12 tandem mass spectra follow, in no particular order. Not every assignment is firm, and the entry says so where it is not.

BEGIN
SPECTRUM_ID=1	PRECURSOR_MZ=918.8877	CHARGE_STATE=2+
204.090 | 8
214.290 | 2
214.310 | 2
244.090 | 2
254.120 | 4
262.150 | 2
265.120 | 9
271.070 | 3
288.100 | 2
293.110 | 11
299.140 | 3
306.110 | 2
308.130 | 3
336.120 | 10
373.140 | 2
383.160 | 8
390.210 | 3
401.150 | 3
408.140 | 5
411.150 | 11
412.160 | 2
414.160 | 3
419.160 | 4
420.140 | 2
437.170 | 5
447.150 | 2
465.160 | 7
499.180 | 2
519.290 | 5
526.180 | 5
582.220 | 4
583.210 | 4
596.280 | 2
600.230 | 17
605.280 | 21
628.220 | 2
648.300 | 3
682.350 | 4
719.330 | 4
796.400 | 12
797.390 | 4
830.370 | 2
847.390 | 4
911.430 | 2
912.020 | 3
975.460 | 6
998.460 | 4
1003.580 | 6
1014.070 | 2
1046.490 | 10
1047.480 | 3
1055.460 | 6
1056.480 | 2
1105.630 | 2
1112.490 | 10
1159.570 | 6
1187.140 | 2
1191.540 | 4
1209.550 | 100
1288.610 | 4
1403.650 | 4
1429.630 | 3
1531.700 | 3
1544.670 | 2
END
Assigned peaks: none made
Proposed sequence: unidentified

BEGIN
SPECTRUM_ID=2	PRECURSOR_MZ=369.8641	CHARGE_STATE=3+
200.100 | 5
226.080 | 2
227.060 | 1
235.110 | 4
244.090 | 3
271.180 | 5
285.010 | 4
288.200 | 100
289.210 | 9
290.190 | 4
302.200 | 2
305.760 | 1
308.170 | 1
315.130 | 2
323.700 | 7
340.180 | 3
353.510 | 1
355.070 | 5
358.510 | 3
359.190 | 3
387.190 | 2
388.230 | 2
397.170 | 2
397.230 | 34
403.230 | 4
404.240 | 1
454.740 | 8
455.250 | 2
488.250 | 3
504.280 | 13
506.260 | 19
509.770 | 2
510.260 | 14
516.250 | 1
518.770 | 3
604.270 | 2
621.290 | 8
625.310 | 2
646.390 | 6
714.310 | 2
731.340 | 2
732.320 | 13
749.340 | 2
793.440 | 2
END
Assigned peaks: none made
Proposed sequence: no peptide assigned

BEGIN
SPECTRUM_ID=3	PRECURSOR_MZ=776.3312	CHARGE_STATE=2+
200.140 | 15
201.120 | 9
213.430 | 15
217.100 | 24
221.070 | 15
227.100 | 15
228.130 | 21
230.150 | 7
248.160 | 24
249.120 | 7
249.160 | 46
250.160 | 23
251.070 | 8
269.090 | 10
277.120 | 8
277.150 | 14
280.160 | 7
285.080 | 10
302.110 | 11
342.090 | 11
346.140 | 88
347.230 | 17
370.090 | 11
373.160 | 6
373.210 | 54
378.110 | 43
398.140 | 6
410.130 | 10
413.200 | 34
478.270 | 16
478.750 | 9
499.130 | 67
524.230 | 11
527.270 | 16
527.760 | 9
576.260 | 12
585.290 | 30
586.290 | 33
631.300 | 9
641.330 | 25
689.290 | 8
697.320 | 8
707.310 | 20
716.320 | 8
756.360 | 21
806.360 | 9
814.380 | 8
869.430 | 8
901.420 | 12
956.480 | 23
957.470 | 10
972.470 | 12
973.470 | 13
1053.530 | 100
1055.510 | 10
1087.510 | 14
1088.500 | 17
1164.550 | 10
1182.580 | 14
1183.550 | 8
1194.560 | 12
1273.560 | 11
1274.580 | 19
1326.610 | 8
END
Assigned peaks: none made
Proposed sequence: no peptide assigned

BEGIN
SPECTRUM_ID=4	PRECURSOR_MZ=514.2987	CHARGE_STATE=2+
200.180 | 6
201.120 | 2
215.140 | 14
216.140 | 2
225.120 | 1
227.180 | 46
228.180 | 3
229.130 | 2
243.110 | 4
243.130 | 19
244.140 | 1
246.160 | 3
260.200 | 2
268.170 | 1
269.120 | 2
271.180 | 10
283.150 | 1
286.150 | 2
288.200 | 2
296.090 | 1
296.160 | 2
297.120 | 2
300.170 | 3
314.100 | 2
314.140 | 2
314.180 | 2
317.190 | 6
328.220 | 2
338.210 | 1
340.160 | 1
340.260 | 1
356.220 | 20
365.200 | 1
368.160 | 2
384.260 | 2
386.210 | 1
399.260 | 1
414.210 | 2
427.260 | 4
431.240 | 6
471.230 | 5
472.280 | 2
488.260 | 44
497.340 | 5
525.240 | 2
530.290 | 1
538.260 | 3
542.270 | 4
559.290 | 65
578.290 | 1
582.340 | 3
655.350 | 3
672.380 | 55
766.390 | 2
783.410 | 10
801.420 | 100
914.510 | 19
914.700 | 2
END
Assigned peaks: none made
Proposed sequence: no confident match

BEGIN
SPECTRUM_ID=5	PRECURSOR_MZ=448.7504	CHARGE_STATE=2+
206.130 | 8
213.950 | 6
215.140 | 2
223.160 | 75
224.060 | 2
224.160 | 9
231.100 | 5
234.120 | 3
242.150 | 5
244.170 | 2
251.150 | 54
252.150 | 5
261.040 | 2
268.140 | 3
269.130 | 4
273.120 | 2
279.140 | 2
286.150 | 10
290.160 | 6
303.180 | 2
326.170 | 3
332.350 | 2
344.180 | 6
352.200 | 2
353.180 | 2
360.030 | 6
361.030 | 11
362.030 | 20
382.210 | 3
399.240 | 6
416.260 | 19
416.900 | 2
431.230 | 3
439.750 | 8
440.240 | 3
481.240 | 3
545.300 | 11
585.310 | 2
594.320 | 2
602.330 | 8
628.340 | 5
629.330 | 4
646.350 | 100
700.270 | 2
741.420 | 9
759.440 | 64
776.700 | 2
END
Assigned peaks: none made
Proposed sequence: no peptide assigned

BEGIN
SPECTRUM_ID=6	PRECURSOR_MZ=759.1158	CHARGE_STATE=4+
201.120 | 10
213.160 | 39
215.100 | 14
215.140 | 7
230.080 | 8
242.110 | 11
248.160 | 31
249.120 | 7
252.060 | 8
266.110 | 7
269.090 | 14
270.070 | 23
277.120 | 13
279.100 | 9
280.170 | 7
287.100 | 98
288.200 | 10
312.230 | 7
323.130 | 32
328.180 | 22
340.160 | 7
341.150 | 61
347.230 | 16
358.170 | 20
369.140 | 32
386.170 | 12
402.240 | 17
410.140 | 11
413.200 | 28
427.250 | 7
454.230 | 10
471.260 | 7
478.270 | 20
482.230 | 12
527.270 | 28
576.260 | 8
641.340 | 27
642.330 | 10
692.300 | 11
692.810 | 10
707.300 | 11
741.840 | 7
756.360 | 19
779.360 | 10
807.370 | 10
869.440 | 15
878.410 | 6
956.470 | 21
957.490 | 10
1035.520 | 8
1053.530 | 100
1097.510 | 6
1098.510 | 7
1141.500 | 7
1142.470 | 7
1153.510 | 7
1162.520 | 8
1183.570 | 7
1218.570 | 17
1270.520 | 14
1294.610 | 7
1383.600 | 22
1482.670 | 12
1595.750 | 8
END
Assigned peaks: none made
Proposed sequence: no peptide assigned

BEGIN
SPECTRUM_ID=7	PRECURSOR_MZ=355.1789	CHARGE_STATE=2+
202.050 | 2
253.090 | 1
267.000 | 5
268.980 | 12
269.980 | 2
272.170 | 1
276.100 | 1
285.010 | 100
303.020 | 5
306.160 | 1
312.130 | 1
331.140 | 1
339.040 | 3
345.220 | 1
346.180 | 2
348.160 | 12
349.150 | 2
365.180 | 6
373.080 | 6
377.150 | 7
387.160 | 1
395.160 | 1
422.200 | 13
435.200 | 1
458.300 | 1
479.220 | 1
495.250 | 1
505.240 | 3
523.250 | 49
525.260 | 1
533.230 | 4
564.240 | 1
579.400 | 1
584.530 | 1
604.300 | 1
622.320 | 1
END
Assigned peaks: none made
Proposed sequence: unknown

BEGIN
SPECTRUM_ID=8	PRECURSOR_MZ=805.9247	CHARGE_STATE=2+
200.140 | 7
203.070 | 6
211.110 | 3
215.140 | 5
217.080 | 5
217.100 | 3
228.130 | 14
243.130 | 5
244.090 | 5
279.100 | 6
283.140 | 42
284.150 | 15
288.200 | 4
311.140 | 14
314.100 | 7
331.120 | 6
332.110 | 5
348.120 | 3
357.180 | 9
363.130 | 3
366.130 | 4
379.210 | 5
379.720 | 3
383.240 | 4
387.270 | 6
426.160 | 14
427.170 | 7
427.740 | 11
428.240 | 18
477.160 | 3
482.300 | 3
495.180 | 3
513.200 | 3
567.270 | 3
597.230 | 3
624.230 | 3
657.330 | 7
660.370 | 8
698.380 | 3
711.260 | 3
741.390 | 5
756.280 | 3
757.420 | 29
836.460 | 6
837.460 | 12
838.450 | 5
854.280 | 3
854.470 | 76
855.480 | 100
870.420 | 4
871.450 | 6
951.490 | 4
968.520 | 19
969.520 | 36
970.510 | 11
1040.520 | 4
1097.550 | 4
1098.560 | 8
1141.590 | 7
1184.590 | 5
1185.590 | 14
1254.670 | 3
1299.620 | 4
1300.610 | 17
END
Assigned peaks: [(383.24, "y3+"), (482.30, "y4+"), (741.39, "y7+"), (870.42, "y8+"), (1040.52, "y10+"), (1141.59, "y11+"), (1254.67, "y12+"), (228.13, "b2+"), (357.18, "b3+"), (951.49, "y9-H2O+"), (211.11, "b2-NH3+"), (200.14, "a2+")]
Proposed sequence: NLELTAVEGSDVHVK
Confidence: highly likely, 90%
Competing matches: -
Intensity explained: 10%
Species: Rattus norvegicus

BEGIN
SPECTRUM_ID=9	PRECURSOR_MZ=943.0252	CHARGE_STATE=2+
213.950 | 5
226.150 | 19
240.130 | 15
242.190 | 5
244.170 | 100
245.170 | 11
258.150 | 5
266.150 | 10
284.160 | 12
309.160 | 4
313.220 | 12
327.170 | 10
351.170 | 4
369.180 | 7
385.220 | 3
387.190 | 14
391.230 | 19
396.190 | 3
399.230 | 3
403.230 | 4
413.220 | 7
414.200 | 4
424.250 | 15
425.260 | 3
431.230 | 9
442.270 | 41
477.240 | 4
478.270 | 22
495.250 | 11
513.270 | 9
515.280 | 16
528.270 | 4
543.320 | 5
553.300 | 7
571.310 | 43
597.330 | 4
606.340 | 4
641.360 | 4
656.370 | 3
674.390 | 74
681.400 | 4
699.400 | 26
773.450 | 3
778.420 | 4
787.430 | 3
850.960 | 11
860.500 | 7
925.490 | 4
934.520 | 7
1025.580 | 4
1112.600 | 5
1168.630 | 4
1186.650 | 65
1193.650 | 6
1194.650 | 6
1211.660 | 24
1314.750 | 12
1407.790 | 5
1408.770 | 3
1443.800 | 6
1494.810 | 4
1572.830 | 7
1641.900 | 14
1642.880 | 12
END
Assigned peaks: [(244.17, "y2+"), (391.23, "y3+"), (478.27, "y4+"), (674.39, "y6+"), (773.45, "y7+"), (860.50, "y8+"), (1186.65, "y11+"), (1314.75, "y12+"), (1443.80, "y13+"), (1572.83, "y14+"), (850.96, "y15++"), (313.22, "b3+"), (442.27, "b4+"), (571.31, "b5+"), (699.40, "b6+"), (1025.58, "b9+"), (1112.60, "b10+"), (1211.66, "b11+"), (606.34, "b11++"), (1407.79, "b13+"), (1494.81, "b14+"), (1641.90, "b15+"), (656.37, "y6-H2O+"), (1168.63, "y11-H2O+"), (424.25, "b4-H2O+"), (553.30, "b5-H2O+"), (681.40, "b6-H2O+"), (1193.65, "b11-H2O+"), (1194.65, "b11-NH3+"), (597.33, "b11-H2O++"), (543.32, "a5+"), (934.52, "p-NH3++"), (266.15, "int SVP-H2O"), (284.16, "int SVP"), (327.17, "int PTQ"), (369.18, "int KEE-H2O"), (387.19, "int KEE"), (414.20, "int PTQS"), (431.23, "int PVSF"), (513.27, "int PTQSV")]
Proposed sequence: ALKEEKPTQSVPVSFPK
Confidence: almost certain, 99%
Competing matches: -
Intensity explained: 80%
Species: Rattus norvegicus

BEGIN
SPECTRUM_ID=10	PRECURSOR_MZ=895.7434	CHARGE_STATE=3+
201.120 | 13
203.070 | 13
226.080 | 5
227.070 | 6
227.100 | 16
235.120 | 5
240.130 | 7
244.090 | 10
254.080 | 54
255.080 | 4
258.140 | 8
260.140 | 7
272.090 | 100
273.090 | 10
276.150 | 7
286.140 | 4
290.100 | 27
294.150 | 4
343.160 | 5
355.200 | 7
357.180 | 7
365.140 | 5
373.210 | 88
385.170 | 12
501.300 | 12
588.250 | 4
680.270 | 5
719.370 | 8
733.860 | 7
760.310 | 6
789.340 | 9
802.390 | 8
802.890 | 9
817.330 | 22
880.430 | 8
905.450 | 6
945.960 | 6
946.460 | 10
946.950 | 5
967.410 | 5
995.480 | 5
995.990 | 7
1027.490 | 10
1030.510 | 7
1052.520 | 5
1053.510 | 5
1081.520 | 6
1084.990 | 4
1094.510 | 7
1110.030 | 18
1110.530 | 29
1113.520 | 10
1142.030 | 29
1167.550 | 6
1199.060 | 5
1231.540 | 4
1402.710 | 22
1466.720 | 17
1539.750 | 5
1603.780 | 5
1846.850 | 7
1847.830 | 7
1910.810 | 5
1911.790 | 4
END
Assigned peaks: [(276.15, "y2+"), (373.21, "y3+"), (501.30, "y4+"), (719.37, "y6+"), (905.45, "y7+"), (1052.52, "y8+"), (1466.72, "y12+"), (733.86, "y12++"), (1603.78, "y13+"), (802.39, "y13++"), (880.43, "y15++"), (945.96, "y16++"), (1027.49, "y17++"), (1084.99, "y18++"), (1113.52, "y19++"), (1142.03, "y20++"), (203.07, "b2+"), (290.10, "b3+"), (258.14, "y2-H2O+"), (355.20, "y3-H2O+"), (1402.71, "y12-CH4SO+"), (1081.52, "y19-CH4SO++"), (1110.03, "y20-CH4SO++"), (272.09, "b3-H2O+"), (385.17, "b4-H2O+"), (235.12, "int HP"), (343.16, "int LGGD"), (802.89, "y13++ iso1"), (946.46, "y16++ iso1"), (1110.53, "y20-CH4SO++ iso1")]
Proposed sequence: DSSLGGDYMGVHPM(+15.99)GLFWSMKPEK
Confidence: almost certain, 99%
Competing matches: -
Intensity explained: 64%
Species: Rattus norvegicus

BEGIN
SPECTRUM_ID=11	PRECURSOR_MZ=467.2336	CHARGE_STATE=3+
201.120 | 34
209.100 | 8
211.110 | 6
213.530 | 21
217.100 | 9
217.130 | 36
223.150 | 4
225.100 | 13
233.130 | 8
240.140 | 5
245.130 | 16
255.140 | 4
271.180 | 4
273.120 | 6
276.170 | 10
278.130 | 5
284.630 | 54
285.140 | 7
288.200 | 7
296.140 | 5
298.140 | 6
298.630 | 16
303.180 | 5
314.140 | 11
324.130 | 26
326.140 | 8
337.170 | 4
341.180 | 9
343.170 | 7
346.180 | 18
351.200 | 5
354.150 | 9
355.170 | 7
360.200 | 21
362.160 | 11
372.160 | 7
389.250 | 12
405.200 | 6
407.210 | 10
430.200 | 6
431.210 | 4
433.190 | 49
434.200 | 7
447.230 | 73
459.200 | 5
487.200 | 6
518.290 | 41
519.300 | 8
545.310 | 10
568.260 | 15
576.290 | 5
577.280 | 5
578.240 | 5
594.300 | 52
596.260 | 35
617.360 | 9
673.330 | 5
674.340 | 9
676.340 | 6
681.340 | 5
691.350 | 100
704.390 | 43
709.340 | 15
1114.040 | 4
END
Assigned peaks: [(303.18, "y3+"), (360.20, "y4+"), (447.23, "y5+"), (594.30, "y6+"), (691.35, "y7+"), (346.18, "y7++"), (225.10, "b2+"), (362.16, "b3+"), (433.19, "b4+"), (217.10, "b4++"), (596.26, "b5+"), (298.63, "b5++"), (709.34, "b6+"), (355.17, "b6++"), (343.17, "y4-NH3+"), (430.20, "y5-NH3+"), (576.29, "y6-H2O+"), (577.28, "y6-NH3+"), (673.33, "y7-H2O+"), (337.17, "y7-H2O++"), (578.24, "b5-H2O+"), (405.20, "a4+"), (568.26, "a5+"), (245.13, "int PF"), (273.12, "int SGGA"), (459.20, "int SHAY")]
Proposed sequence: HSHAYLPFSGGAR
Confidence: almost certain, 98%
Competing matches: -
Intensity explained: 52%

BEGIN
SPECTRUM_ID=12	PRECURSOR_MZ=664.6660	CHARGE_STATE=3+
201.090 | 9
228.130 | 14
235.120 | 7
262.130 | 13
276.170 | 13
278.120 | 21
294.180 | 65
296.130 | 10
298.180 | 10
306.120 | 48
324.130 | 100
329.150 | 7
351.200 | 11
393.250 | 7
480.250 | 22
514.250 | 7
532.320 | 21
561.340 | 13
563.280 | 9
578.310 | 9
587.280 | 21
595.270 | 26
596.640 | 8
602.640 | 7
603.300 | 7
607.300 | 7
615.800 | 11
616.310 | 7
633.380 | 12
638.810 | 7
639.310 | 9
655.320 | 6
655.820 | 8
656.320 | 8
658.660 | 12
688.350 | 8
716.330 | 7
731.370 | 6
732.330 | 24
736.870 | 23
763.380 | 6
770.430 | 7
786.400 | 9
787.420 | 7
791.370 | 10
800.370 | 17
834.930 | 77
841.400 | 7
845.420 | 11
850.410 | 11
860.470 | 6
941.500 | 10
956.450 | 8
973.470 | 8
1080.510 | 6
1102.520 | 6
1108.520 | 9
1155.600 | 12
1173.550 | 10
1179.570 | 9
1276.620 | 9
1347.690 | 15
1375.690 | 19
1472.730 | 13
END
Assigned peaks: none made
Proposed sequence: no confident match

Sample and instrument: The sample comes from Rattus norvegicus. Primary rat hepatocyte proteins digested and analysed by LC-MS/MS on a Q Exactive HF-X to identify 3-OH-NBP-modified Cys, Lys and Ser sites. Protease for the digest: trypsin. Spectra were acquired on Q Exactive HF-X.